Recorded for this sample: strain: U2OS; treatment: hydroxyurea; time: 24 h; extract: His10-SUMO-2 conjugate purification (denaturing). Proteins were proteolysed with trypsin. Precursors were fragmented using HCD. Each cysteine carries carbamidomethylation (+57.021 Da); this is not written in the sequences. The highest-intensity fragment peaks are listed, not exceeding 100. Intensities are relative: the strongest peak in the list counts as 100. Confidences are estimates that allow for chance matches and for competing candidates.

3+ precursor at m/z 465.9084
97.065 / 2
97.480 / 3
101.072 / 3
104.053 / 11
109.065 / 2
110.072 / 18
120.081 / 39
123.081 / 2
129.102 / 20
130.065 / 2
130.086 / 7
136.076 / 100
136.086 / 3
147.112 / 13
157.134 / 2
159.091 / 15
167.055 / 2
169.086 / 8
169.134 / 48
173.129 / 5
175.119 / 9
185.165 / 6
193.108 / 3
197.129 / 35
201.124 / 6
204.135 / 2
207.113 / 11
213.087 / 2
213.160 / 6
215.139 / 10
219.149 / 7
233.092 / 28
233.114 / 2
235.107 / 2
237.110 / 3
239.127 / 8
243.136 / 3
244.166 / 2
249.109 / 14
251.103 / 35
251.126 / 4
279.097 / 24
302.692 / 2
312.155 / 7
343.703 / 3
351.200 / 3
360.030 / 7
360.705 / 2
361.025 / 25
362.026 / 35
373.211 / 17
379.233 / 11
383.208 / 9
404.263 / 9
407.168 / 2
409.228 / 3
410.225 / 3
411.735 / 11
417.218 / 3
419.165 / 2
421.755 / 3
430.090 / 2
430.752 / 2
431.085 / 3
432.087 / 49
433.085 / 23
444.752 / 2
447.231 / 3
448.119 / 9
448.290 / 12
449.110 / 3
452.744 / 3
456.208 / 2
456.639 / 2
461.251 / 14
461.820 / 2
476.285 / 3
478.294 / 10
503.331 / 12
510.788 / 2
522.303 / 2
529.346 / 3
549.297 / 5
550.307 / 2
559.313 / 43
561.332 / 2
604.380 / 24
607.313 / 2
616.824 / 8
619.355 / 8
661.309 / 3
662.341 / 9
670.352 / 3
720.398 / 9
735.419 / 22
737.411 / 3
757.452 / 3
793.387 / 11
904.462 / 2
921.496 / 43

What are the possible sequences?
YDPVWMTVTRK, very high

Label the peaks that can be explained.
104.053 is immonium M, 129.102 is y1-H2O, 130.086 is y1-NH3, 136.076 is immonium Y, 147.112 is y1, 159.091 is immonium W, 251.103 is a2, 279.097 is b2, 302.692 is y5^2+, 312.155 is DPV internal, 373.211 is y9^3+, 383.208 is PVW internal, 404.263 is y3, 452.744 is y7-NH3^2+, 461.251 is y7^2+, 503.331 is y4, 510.788 is y8^2+, 550.307 is y9-H2O^2+, 559.313 is y9^2+, 604.380 is y5, 616.824 is y10^2+, 661.309 is b5, 735.419 is y6, 904.462 is y7-NH3, 921.496 is y7